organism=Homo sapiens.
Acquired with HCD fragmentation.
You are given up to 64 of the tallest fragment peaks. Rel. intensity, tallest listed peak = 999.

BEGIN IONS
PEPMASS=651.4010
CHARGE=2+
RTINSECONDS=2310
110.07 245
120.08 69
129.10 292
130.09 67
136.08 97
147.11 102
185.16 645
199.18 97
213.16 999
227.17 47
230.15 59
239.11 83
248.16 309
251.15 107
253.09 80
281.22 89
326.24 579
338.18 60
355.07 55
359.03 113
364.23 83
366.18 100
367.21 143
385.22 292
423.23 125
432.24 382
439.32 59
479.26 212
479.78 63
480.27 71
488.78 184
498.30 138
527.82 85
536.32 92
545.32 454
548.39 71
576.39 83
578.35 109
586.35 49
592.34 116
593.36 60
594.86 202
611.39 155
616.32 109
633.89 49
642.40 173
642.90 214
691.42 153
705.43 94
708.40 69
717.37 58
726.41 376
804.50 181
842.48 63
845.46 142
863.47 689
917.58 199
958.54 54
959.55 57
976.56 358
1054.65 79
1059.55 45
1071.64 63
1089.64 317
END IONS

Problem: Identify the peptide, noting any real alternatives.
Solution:
#1 IVLLHDIIHTK (0.99)

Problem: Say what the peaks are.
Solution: y1 at 147.11 | y2 at 248.16 | y3 at 385.22 | y4 at 498.30 | y5 at 611.39 | y6 at 726.41 | y7 at 863.47 | y7^2 at 432.24 | y8 at 976.56 | y8^2 at 488.78 | y9 at 1089.64 | y9^2 at 545.32 | y10^2 at 594.86 | b2 at 213.16 | b3 at 326.24 | b4 at 439.32 | b5 at 576.39 | b6 at 691.42 | b7 at 804.50 | b8 at 917.58 | b9 at 1054.65 | b9^2 at 527.82 | b10^2 at 578.35 | y1-H2O at 129.10 | y1-NH3 at 130.09 | y2-H2O at 230.15 | y3-H2O at 367.21 | y6-H2O at 708.40 | y7-H2O at 845.46 | y7-H2O^2 at 423.23 | y8-H2O at 958.54 | y8-H2O^2 at 479.78 | y8-NH3^2 at 480.27 | y9-H2O at 1071.64 | y9-H2O^2 at 536.32 | a2 at 185.16 | a5 at 548.39 | precursor-H2O^2 at 642.40 | int. LL-CO at 199.18 | int. LL at 227.17 | int. HT at 239.11 | int. LH at 251.15 | int. HD at 253.09 | int. LLH at 364.23 | int. LHD at 366.18 | int. LLHD at 479.26 | Imm-H at 110.07 | precursor-H2O^2 13C at 642.90 | y8-H2O 13C at 959.55

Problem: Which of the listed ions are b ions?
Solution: b2, b3, b4, b5, b6, b7, b8, b9 and b10.